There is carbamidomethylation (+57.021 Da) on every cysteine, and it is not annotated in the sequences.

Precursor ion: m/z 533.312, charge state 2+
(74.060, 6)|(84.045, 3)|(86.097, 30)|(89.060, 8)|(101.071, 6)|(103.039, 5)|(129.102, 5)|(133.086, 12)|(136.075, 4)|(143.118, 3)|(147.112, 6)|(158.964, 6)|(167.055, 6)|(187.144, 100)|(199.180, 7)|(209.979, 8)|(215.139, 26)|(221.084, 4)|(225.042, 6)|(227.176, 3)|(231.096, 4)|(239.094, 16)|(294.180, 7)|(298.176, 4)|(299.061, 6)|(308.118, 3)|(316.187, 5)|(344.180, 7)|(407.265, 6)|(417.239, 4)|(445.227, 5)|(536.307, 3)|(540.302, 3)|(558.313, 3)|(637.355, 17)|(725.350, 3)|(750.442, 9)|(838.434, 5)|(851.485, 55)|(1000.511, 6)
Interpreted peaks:
147.112  y_1+ +K
294.180  y_2+ +F
407.265  y_3+ +L
536.307  y_4+ +E
637.355  y_5+ +T
750.442  y_6+ +L
851.485  y_7+ +T
215.139  b_2+ +TL
316.187  b_3+ +T
129.102  y_1-H2O+
417.239  y_7-H2O++
298.176  b_3-H2O+
74.060  a_1+
187.144  a_2+
231.096  int(TE)
344.180  int(LTE)
445.227  int(TLTE)
84.045  immonium E-H2O
86.097  immonium L/I
Candidate sequences: {"TLTLTELFK": "near certain"}
Monoisotopic mass: 1064.6118 Da; Intensity explained: 71%; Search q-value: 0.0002; Source protein: 2-alkenal reductase (NCAV_1083, A0A2K5ARH5); Location: 72-80; Protein's organism: Candidatus Nitrosocaldus

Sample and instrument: The biological source of the sample is Candidatus Nitrosocaldus cavascurensis. Sample conditions: material: cell membrane fraction; medium: freshwater medium with 1 mM ammonium chloride and 1 mM pyruvate; setting: bioreactor batch culture at 68 °C, pH 7.0; extract: n-dodecyl-beta-D-maltoside solubilized membrane proteins, blue-native PAGE gel bands. The proteins underwent trypsin digestion. The experiment used Q Exactive HF as its mass spectrometer. Peaks come from MaxQuant's processed lists, in which most multiply charged fragments are given as 1+.